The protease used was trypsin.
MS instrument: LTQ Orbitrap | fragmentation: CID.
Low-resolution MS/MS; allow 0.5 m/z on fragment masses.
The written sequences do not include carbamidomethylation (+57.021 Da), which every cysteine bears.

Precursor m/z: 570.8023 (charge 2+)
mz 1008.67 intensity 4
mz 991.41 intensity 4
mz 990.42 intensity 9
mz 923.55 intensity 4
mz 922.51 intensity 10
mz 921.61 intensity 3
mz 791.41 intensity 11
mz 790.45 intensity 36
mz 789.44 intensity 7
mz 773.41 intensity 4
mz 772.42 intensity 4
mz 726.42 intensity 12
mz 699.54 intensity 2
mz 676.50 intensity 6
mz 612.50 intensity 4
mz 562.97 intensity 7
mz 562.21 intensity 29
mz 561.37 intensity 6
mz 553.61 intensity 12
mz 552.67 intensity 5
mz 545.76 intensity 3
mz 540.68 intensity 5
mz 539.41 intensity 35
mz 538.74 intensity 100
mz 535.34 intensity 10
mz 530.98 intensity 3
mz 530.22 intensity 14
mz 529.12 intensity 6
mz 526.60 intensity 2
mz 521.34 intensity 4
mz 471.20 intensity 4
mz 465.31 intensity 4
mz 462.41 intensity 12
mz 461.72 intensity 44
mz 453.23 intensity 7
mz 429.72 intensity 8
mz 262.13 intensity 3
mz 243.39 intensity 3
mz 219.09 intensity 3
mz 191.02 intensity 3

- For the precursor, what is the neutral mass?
  Subtract 1.00728 from the m/z and multiply the result by 2: 1139.590 Da.

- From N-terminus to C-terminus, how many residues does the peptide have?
  It has 9 residues.

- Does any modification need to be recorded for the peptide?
  Yes, as follows: a SILAC label on K3, oxidation on M5 and a SILAC label on K9.

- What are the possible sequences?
  AFK[Label:2H(4)]NM[Oxidation]SYQK[Label:2H(4)]
How sure: 99%
Alternatives: nothing close

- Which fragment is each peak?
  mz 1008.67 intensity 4 [unknown]
mz 991.41 intensity 4 [b8+i]
mz 990.42 intensity 9 [b8]
mz 923.55 intensity 4 [y7+i]
mz 922.51 intensity 10 [y7]
mz 921.61 intensity 3 [unknown]
mz 791.41 intensity 11 [y6+i]
mz 790.45 intensity 36 [y6]
mz 789.44 intensity 7 [unknown]
mz 773.41 intensity 4 [y6-NH3]
mz 772.42 intensity 4 [y6-H2O]
mz 726.42 intensity 12 [unknown]
mz 699.54 intensity 2 [b6]
mz 676.50 intensity 6 [y5]
mz 612.50 intensity 4 [b5]
mz 562.97 intensity 7 [unknown]
mz 562.21 intensity 29 [unknown]
mz 561.37 intensity 6 [unknown]
mz 553.61 intensity 12 [unknown]
mz 552.67 intensity 5 [unknown]
mz 545.76 intensity 3 [unknown]
mz 540.68 intensity 5 [unknown]
mz 539.41 intensity 35 [unknown]
mz 538.74 intensity 100 [unknown]
mz 535.34 intensity 10 [y8^2]
mz 530.98 intensity 3 [unknown]
mz 530.22 intensity 14 [unknown]
mz 529.12 intensity 6 [unknown]
mz 526.60 intensity 2 [unknown]
mz 521.34 intensity 4 [unknown]
mz 471.20 intensity 4 [unknown]
mz 465.31 intensity 4 [b4]
mz 462.41 intensity 12 [unknown]
mz 461.72 intensity 44 [y7^2]
mz 453.23 intensity 7 [unknown]
mz 429.72 intensity 8 [unknown]
mz 262.13 intensity 3 [y2-NH3]
mz 243.39 intensity 3 [unknown]
mz 219.09 intensity 3 [b2]
mz 191.02 intensity 3 [a2]

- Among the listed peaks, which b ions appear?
  b2, b4, b5, b6 and b8.

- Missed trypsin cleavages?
  Zero.

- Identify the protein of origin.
  Leucine--tRNA ligase, cytoplasmic (CDC60, P26637), residues 350 to 358.